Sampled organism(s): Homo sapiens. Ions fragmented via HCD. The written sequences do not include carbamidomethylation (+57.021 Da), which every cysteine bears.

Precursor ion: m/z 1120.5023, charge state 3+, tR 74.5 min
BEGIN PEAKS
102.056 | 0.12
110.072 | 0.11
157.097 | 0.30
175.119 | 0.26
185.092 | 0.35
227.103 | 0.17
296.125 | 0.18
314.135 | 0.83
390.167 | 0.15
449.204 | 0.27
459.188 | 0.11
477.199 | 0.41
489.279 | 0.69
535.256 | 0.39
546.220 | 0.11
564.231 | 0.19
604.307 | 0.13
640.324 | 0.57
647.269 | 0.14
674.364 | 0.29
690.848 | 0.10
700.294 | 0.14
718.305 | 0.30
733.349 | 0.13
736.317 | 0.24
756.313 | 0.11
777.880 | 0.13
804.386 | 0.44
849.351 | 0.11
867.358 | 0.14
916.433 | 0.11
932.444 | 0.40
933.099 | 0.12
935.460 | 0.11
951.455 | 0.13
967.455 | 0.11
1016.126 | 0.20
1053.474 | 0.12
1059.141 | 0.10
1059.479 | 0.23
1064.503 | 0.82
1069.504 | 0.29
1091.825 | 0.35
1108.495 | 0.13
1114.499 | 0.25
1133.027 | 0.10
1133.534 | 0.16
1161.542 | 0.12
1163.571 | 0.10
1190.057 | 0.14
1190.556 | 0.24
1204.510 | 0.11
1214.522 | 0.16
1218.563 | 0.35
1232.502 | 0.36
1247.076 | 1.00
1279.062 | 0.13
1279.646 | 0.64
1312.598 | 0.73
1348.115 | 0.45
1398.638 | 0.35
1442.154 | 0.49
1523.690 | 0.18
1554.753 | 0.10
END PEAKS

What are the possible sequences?
1. PEYSTAM(+15.99)GAGGGHPEAFESSTPLHQAEDSQVR (95%)
2. PEYSTAM(+15.99)AGGGGHPEAFESSTPLHQAEDSQVR (5%)
Two adjacent residues could be the other way round.

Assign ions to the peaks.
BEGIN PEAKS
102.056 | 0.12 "immonium E"
110.072 | 0.11 "immonium H"
157.097 | 0.30 "unknown"
175.119 | 0.26 "y1"
185.092 | 0.35 "unknown"
227.103 | 0.17 "b2"
296.125 | 0.18 "unknown"
314.135 | 0.83 "unknown"
390.167 | 0.15 "b3"
449.204 | 0.27 "a4"
459.188 | 0.11 "b4-18"
477.199 | 0.41 "b4"
489.279 | 0.69 "y4"
535.256 | 0.39 "y9^2"
546.220 | 0.11 "unknown"
564.231 | 0.19 "unknown"
604.307 | 0.13 "y5"
640.324 | 0.57 "y11^2"
647.269 | 0.14 "unknown"
674.364 | 0.29 "unknown"
690.848 | 0.10 "y12^2"
700.294 | 0.14 "unknown"
718.305 | 0.30 "unknown"
733.349 | 0.13 "y6"
736.317 | 0.24 "unknown"
756.313 | 0.11 "b16-18^2"
777.880 | 0.13 "y14^2"
804.386 | 0.44 "y7"
849.351 | 0.11 "unknown"
867.358 | 0.14 "unknown"
916.433 | 0.11 "unknown"
932.444 | 0.40 "y8"
933.099 | 0.12 "unknown"
935.460 | 0.11 "unknown"
951.455 | 0.13 "y17^2"
967.455 | 0.11 "unknown"
1016.126 | 0.20 "unknown"
1053.474 | 0.12 "unknown"
1059.141 | 0.10 "unknown"
1059.479 | 0.23 "unknown"
1064.503 | 0.82 "y19^2"
1069.504 | 0.29 "y9"
1091.825 | 0.35 "unknown"
1108.495 | 0.13 "unknown"
1114.499 | 0.25 "prec-18^3"
1133.027 | 0.10 "y20^2"
1133.534 | 0.16 "y20^2 13C"
1161.542 | 0.12 "y21^2"
1163.571 | 0.10 "unknown"
1190.057 | 0.14 "y22^2"
1190.556 | 0.24 "y22^2 13C"
1204.510 | 0.11 "a13"
1214.522 | 0.16 "b24^2"
1218.563 | 0.35 "y23^2"
1232.502 | 0.36 "b13"
1247.076 | 1.00 "unknown"
1279.062 | 0.13 "unknown"
1279.646 | 0.64 "y11"
1312.598 | 0.73 "unknown"
1348.115 | 0.45 "unknown"
1398.638 | 0.35 "unknown"
1442.154 | 0.49 "y28^2"
1523.690 | 0.18 "unknown"
1554.753 | 0.10 "y14"
END PEAKS

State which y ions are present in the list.
y1, y4, y5, y6, y7, y8, y9, y11, y12, y14, y17, y19, y20, y21, y22, y23 and y28.

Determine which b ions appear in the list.
b2, b3, b4, b13 and b24.

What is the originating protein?
Alpha-2-macroglobulin-like protein 1 (A2ML1, A8K2U0), residues 699 to 730.

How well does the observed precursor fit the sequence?
That is an error of +1.6 ppm, since the calculated m/z is 1120.5005.